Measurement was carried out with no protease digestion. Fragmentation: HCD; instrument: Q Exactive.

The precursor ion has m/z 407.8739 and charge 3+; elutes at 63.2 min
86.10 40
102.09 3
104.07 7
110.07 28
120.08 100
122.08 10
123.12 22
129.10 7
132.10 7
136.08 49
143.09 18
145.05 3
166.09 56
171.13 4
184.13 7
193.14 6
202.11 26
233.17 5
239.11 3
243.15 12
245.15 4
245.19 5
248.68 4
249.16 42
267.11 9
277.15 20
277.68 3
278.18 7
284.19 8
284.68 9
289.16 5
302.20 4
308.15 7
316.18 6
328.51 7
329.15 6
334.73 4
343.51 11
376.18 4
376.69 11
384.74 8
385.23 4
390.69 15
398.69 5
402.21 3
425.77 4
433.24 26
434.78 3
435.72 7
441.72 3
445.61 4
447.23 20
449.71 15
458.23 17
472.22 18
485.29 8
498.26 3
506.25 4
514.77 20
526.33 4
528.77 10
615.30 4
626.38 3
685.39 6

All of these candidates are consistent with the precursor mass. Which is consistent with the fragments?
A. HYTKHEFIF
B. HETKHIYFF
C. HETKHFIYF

(C)

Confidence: 0.98
Ions assigned:
166.09: y_1 +F
329.15: y_2 +Y
267.11: b_2 +HE
390.69: b_6++
447.23: b_7++ +I
528.77: b_8++ +Y
615.30: b_5-H2O
308.15: b_5-H2O++
239.11: a_2
249.16: int. IY-CO
277.15: int. IY
86.10: immonium L/I
110.07: immonium H
120.08: immonium F
136.08: immonium Y